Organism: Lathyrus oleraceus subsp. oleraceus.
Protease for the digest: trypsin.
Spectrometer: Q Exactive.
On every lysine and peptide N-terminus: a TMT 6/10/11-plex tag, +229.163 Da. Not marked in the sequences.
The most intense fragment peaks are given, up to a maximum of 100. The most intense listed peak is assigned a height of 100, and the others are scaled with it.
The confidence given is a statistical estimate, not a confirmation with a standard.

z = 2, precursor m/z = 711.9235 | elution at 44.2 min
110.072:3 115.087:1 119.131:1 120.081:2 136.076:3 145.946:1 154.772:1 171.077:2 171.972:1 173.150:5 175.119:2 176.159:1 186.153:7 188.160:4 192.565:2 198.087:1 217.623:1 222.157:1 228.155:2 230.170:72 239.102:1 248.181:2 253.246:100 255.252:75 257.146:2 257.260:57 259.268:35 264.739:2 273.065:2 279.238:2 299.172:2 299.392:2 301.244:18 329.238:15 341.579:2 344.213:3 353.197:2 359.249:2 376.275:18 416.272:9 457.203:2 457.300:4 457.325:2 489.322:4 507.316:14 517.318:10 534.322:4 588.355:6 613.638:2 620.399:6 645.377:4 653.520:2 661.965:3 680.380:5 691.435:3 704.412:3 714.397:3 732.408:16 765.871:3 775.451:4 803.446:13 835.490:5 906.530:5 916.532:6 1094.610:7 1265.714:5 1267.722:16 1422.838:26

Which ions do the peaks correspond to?
376.275 y1 +K; 507.316 y2 +M; 620.399 y3 +I; 691.435 y4 +A; 835.490 y6 +GS; 906.530 y7 +A; 1094.610 y9 +ST; 329.238 b1 +V; 416.272 b2 +S; 517.318 b3 +T; 588.355 b4 +A; 645.377 b5 +G; 732.408 b6 +S; 803.446 b7 +A; 916.532 b8 +I; 359.249 y1-NH3; 714.397 b6-H2O; 301.244 a1; 489.322 a3; 704.412 a6; 775.451 a7; 1422.838 p; 230.170 tag ion

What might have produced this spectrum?
VSTAGSAIMK - very high, 99%

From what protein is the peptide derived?
RRM domain-containing protein (KIW84_043583, A0A9D4XFN8, Pisum sativum), residues 214 to 223.